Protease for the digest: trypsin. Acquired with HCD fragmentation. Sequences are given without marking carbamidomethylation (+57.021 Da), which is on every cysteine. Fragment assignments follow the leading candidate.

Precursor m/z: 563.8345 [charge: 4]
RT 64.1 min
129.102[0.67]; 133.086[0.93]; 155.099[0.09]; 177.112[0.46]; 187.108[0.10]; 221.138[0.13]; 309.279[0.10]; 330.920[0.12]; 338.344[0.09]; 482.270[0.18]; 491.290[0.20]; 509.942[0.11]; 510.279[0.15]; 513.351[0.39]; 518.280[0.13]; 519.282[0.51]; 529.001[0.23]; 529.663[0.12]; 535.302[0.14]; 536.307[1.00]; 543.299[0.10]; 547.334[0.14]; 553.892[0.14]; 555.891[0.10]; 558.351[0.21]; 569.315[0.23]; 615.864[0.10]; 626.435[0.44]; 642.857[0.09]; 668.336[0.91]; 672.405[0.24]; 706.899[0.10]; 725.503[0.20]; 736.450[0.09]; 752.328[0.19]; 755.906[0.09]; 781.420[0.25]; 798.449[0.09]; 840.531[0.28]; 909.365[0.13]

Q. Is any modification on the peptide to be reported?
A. None.

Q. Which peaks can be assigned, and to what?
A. y4 = 513.351 | y5 = 626.435 | y6 = 725.503 | y7 = 840.531 | y9^2 = 558.351 | y10^2 = 615.864 | y11^2 = 672.405 | y12^2 = 736.450 | y13^3 = 529.001 | b4 = 482.270 | b6 = 668.336 | b7 = 781.420 | b10^2 = 569.315 | b11^2 = 642.857 | b12^2 = 706.899 | b13^3 = 509.942 | y1-18 = 129.102 | b5-18 = 535.302 | b13-17^2 = 755.906 | b13^3 isotope = 510.279

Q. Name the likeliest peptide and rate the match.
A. PRIDADLKLDFKDVLLRPK (high, 99%)

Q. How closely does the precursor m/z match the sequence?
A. m/z (calc) = 563.8336; error = +1.6 ppm.

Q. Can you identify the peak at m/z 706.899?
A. The peak at m/z 706.899 is b12^2: the first 12 residues (PRIDADLKLDFK), charge 2+.

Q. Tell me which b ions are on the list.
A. b4, b6, b7, b10, b11, b12 and b13.

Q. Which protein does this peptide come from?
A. GMP reductase 1 (GMPR, P36959), residues 2 to 20.